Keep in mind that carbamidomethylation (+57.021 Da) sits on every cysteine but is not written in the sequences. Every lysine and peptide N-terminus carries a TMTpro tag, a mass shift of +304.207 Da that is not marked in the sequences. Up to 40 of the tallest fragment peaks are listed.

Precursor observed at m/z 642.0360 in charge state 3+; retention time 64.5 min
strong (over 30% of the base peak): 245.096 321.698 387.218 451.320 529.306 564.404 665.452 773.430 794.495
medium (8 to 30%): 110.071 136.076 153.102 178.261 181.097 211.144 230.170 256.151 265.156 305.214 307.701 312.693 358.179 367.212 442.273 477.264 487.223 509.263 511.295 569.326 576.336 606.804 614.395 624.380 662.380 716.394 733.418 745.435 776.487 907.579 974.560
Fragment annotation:
- b4, 773.430
- y1, 451.320
- PM[Oxidation] internal, 245.096
- y3, 665.452
- y2, 564.404
- b2, 529.306
- b3++, 321.698
- y4, 794.495
- b4++, 387.218
- b6++, 509.263
- b1, 442.273
- y5, 907.579
- b2++, 265.156
- PM[Oxidation]L internal, 358.179
- a4, 745.435
- b3-H2O, 624.380
- b3-H2O++, 312.693
- a3, 614.395
- whole tag, 305.214
- b2-H2O, 511.295
- PM[Oxidation]LE internal, 487.223
- y4-H2O, 776.487
- y7++, 576.336
- immonium H, 110.071
- b2-H2O++, 256.151
Suggested sequence: HSLMPM[Oxidation]LETLK (99%)
Modifications: oxidation on M6
Monoisotopic mass: 1923.0819 Da
Backbone bonds with an ion: 9 of 10
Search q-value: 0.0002
From protein: Apolipoprotein A-I (Apoa1, Q00623)
Residues: 237-247
Organism: Mus musculus
Residues the ladder does not order: P5-M6

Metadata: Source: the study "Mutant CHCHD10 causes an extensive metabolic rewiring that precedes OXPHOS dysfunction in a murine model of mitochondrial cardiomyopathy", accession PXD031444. Species sampled: Mus musculus. Recorded for this sample: material: heart. enzyme=trypsin. MS2 spectra: HCD, acquired on Orbitrap Fusion Lumos.